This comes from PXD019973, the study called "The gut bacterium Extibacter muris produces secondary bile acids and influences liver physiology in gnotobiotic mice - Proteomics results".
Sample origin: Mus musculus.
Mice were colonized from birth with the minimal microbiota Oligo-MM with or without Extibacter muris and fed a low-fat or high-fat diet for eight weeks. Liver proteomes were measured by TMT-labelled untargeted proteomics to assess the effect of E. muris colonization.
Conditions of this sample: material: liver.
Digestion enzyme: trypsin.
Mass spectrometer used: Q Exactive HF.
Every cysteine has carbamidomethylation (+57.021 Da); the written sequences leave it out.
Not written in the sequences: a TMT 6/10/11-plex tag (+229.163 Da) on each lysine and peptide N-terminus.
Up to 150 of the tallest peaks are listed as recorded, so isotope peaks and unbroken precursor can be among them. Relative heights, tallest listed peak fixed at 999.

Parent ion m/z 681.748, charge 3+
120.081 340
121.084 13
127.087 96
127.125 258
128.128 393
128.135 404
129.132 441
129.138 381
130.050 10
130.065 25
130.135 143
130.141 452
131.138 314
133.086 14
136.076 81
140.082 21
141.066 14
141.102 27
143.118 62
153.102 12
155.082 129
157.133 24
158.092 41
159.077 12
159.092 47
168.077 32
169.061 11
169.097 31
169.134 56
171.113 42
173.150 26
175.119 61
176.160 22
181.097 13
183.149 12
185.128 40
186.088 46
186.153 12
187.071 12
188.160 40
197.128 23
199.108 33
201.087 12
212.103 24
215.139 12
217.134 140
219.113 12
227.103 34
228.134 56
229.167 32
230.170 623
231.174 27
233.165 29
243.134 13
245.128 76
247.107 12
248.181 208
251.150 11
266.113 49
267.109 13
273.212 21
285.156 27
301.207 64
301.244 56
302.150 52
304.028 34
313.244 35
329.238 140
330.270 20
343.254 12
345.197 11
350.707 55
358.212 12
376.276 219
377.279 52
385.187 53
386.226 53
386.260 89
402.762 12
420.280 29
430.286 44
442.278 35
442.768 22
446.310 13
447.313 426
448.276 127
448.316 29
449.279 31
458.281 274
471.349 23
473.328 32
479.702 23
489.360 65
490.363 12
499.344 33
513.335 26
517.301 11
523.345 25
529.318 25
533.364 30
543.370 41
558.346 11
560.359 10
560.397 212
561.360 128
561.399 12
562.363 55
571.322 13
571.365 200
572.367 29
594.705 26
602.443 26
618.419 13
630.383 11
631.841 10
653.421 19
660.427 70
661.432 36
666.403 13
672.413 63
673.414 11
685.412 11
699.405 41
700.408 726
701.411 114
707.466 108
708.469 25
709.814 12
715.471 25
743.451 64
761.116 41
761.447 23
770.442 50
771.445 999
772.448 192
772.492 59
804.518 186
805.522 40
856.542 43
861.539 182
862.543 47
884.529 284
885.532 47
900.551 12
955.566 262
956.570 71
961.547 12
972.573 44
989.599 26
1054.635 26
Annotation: 120.081 immonium F, 121.084 immonium F 13C, 127.087 int(GP-28), 127.125 reporter ion, 128.128 reporter ion, 128.135 reporter ion, 129.132 reporter ion, 129.138 reporter ion, 130.135 reporter ion, 130.141 reporter ion, 131.138 reporter ion, 143.118 int(AV-28), 155.082 int(GP), 157.133 int(AI-28), 158.092 int(QG-28), 171.113 int(AV), 185.128 int(AI), 186.088 int(QG), 201.087 int(EA), 215.139 int(EI-28), 217.134 int(PF-28), 228.134 int(VQ), 230.170 intact tag, 231.174 intact tag 13C, 243.134 int(EI), 245.128 int(PF), 285.156 int(VQG), 301.244 a1, 302.150 int(GPF), 329.238 b1, 358.212 int(PFI), 402.762 y5^2, 430.286 a2, 447.313 y2, 448.316 y2 13C, 458.281 b2, 471.349 int(IK), 529.318 y13^3, 543.370 a3, 560.397 y3, 561.399 y3 13C, 571.365 b3, 572.367 b3 13C, 618.419 int(FIK), 672.413 y11^2, 700.408 b4, 701.411 b4 13C, 707.466 y4, 708.469 y4 13C, 715.471 int(PFIK), 743.451 a5, 771.445 b5, 772.448 b5 13C, 804.518 y5, 805.522 y5 13C, 861.539 y6, 862.543 y6 13C, 884.529 b6, 885.532 b6 13C, 955.566 b7, 956.570 b7 13C, 972.573 y7-17, 989.599 y7, 1054.635 b8
Top candidate: VEIEAIAVQGPFIKA
Confidence: confident
PTMs: only the fixed ones; Formula: C90[13C]8H161N19[15N]2O25; Monoisotopic mass: 2042.2182 Da; Explained intensity: 76%; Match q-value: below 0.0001; Protein: 2-iminobutanoate/2-iminopropanoate deaminase (Rida, P52760); Residues: 121-135; Protein's organism: Mus musculus